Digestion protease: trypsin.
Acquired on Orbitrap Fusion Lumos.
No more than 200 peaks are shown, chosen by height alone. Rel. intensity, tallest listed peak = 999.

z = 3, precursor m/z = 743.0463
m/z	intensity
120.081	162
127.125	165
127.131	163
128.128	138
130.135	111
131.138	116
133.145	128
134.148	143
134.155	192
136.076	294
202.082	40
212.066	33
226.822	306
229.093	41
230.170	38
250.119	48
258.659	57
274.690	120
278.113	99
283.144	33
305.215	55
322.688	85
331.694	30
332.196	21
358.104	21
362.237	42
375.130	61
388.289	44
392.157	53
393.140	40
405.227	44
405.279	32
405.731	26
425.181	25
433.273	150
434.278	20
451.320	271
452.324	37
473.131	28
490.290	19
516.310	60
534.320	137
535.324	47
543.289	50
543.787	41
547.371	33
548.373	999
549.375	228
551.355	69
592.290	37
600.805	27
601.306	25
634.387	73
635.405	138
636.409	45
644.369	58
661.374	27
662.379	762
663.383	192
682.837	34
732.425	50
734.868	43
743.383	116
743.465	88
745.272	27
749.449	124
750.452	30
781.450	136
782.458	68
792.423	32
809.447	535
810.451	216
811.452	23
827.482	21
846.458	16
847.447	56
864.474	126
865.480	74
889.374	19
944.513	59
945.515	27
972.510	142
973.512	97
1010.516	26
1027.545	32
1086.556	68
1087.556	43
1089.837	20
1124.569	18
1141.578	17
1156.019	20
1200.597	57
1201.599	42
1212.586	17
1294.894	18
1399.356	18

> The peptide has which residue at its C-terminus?
Lysine, i.e. K.

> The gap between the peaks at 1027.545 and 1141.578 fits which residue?
It works out to 114.033, which fits asparagine (N) (residue mass 114.043).

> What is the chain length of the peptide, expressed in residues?
Number of residues: 14.

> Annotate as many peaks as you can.
120.081,F immonium
127.125,tag reporter
127.131,tag reporter
128.128,tag reporter
130.135,tag reporter
131.138,tag reporter
133.145,tag reporter
134.148,tag reporter
134.155,tag reporter
136.076,Y immonium
202.082,internal NS
229.093,internal NN
250.119,internal YN-CO
274.690,y2²⁺
278.113,internal YN
305.215,cleaved tag
362.237,b1
392.157,internal YNN
393.140,internal NYD
405.279,a2
425.181,internal FYN
433.273,b2
434.278,b2 M+1
451.320,y1
452.324,y1 M+1
516.310,b3-H2O
534.320,b3
535.324,b3 M+1
548.373,y2
549.375,y2 M+1
634.387,a4
635.405,y3
636.409,y3 M+1
644.369,b4-H2O
662.379,b4
663.383,b4 M+1
732.425,y4-NH3
749.449,y4
750.452,y4 M+1
781.450,a5
782.458,a5 M+1
792.423,b5-NH3
809.447,b5
810.451,b5 M+1
811.452,b5 M+2
846.458,y5-H2O
847.447,y5-NH3
864.474,y5
865.480,y5 M+1
944.513,a6
945.515,a6 M+1
972.510,b6
973.512,b6 M+1
1010.516,y6-NH3
1027.545,y6
1086.556,b7
1087.556,b7 M+1
1141.578,y7
1200.597,b8
1201.599,b8 M+1

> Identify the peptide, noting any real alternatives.
[+304.2071]-GATQFYNNYDNSPK[+304.2071] (confidence 99%)

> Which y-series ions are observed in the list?
y1, y2, y3, y4, y5, y6 and y7.